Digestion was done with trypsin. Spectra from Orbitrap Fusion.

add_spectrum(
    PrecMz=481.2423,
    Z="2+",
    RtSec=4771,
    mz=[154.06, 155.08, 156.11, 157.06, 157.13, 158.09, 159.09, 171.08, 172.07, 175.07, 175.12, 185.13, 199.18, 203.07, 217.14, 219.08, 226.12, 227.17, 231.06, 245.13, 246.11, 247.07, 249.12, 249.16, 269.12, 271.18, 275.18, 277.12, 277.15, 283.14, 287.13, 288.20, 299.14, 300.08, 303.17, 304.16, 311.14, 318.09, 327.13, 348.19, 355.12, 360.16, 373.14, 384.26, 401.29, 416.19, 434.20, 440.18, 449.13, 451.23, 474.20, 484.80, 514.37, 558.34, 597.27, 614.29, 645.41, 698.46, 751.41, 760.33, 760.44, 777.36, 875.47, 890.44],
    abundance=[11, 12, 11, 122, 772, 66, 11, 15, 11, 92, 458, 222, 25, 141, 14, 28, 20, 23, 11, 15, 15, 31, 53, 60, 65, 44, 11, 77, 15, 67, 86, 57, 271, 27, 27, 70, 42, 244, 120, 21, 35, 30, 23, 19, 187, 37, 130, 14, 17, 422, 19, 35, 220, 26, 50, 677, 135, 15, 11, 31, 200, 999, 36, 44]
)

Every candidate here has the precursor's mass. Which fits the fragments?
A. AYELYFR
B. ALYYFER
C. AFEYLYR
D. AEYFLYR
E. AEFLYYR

Chosen: B (ALYYFER).

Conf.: 99%
Explained peaks: 157.13 [a2], 158.09 [y1-NH3], 175.12 [y1], 185.13 [b2], 249.12 [int(FE-CO)], 249.16 [int(LY-CO)], 277.12 [int(FE)], 277.15 [int(LY)], 283.14 [int(YF-CO)], 287.13 [y2-NH3], 299.14 [y4-NH3++], 304.16 [y2], 311.14 [int(YF)], 327.13 [int(YY)], 348.19 [b3], 434.20 [y3-NH3], 440.18 [int(YFE)], 451.23 [y3], 474.20 [int(YYF)], 597.27 [y4-NH3], 614.29 [y4], 760.33 [y5-NH3], 777.36 [y5], 890.44 [y6]